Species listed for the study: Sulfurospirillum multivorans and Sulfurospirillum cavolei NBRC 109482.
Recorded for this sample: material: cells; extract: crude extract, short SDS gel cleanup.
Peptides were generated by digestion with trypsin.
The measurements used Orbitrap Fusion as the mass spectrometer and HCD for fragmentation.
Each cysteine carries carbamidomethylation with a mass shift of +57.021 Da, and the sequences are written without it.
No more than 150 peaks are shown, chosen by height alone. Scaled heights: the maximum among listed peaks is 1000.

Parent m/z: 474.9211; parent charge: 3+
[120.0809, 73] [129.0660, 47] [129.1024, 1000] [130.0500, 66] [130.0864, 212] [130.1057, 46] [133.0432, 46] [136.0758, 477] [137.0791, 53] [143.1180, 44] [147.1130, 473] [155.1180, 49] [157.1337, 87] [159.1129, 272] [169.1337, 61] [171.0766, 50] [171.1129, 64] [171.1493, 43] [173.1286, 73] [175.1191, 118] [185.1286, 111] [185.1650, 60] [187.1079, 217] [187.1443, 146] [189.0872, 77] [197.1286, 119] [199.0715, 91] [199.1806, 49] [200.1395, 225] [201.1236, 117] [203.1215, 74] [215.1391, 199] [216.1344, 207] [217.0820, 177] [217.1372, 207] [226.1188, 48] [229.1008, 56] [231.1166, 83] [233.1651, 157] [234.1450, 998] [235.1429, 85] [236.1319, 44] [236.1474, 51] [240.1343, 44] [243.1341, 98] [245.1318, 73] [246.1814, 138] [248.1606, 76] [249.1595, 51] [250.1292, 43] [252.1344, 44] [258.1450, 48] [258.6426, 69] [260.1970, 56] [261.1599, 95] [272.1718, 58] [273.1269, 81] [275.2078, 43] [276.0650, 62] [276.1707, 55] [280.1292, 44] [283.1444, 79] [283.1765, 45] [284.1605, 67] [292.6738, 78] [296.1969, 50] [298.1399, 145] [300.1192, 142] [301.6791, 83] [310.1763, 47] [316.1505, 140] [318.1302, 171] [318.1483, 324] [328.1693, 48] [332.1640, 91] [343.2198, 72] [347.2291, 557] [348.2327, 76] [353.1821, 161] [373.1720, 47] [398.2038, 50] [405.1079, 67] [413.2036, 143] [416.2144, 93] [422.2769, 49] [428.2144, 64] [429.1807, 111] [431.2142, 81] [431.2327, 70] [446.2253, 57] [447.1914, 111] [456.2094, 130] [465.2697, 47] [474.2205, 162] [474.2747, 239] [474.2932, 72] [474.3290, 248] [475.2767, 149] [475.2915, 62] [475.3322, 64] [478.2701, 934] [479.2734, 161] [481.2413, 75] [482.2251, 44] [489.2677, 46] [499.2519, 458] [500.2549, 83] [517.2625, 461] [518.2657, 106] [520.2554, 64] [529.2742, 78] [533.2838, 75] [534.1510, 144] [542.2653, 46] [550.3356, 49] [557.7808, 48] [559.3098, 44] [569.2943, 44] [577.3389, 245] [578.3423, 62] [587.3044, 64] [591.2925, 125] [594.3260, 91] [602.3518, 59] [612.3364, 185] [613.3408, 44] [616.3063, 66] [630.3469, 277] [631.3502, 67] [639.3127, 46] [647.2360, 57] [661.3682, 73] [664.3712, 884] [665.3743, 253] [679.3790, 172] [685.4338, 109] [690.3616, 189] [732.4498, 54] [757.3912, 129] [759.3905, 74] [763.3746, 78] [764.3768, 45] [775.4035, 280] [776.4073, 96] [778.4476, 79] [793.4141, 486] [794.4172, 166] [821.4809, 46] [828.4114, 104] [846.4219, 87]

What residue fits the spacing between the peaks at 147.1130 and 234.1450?
Here the gap is 87.0320, a match for serine (S) with its residue mass of 87.0320.

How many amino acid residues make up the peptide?
The peptide has 13 residues.

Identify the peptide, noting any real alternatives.
  AKSETLESVMISK | 99%

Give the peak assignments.
129.1024 = y1-H2O, 130.0864 = y1-NH3, 130.1057 = y1-H2O+i, 147.1130 = y1, 159.1129 = int. SV-CO, 173.1286 = int. IS-CO, 187.1079 = int. SV, 187.1443 = int. TL-CO, 189.0872 = int. SE-CO, 197.1286 = int. TL-H2O, 199.0715 = int. SE-H2O, 200.1395 = b2, 201.1236 = int. IS, 203.1215 = int. VM-CO, 215.1391 = int. TL, 216.1344 = y2-H2O, 217.0820 = int. SE, 217.1372 = int. MI-CO, 231.1166 = int. VM, 234.1450 = y2, 243.1341 = int. LE, 245.1318 = int. MI, 250.1292 = b5-H2O(2+), 298.1399 = int. ESV-H2O, 300.1192 = int. SET-H2O, 316.1505 = int. ESV, 318.1302 = int. SET, 318.1483 = int. SVM, 332.1640 = int. MIS, 347.2291 = y3, 348.2327 = y3+i, 398.2038 = b4-H2O, 416.2144 = b4, 431.2142 = int. SETL, 431.2327 = int. SVMI, 446.2253 = int. KSET, 447.1914 = int. ESVM, 478.2701 = y4, 479.2734 = y4+i, 489.2677 = a5, 499.2519 = b5-H2O, 500.2549 = b5-H2O+i, 517.2625 = b5, 518.2657 = b5+i, 577.3389 = y5, 578.3423 = y5+i, 602.3518 = a6, 612.3364 = b6-H2O, 613.3408 = b6-H2O+i, 630.3469 = b6, 631.3502 = b6+i, 664.3712 = y6, 665.3743 = y6+i, 759.3905 = b7, 775.4035 = y7-H2O, 776.4073 = y7-H2O+i, 793.4141 = y7, 794.4172 = y7+i, 828.4114 = b8-H2O, 846.4219 = b8

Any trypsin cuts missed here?
1; cleavage was missed after K2.

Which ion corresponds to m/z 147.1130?
m/z 147.1130 represents y1, namely the last residue (K), charge 1+.

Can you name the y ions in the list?
y1, y2, y3, y4, y5, y6 and y7.